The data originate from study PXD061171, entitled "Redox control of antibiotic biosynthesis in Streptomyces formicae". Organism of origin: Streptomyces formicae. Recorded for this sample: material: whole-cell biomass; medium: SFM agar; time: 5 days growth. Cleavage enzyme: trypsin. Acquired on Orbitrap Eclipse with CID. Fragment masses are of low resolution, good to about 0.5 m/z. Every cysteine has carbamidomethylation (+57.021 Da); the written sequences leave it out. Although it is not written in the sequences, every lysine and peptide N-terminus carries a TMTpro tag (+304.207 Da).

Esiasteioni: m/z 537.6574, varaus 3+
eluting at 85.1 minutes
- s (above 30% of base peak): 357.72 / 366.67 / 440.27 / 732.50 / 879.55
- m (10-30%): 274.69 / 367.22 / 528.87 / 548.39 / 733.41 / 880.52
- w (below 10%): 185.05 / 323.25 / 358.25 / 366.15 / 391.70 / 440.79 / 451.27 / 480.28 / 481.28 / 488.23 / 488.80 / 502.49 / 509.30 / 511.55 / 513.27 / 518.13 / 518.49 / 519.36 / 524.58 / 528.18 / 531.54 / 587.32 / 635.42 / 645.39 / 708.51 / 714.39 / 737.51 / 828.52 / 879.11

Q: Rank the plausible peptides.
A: {"AVWAFPSPK": "almost certain, 99%"}

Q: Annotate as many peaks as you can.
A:
274.69 y2^2+
357.72 b4-18^2+ or y4-18^2+
366.67 y4^2+ or b4^2+
440.27 y5^2+ or b5^2+
451.27 y1
488.80 b6^2+
548.39 y2
635.42 y3
732.50 y4 or b4
879.55 y5 or b5

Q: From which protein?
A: Uncharacterized protein (KY5_5092c, A0A291QE77), residues 318 to 326.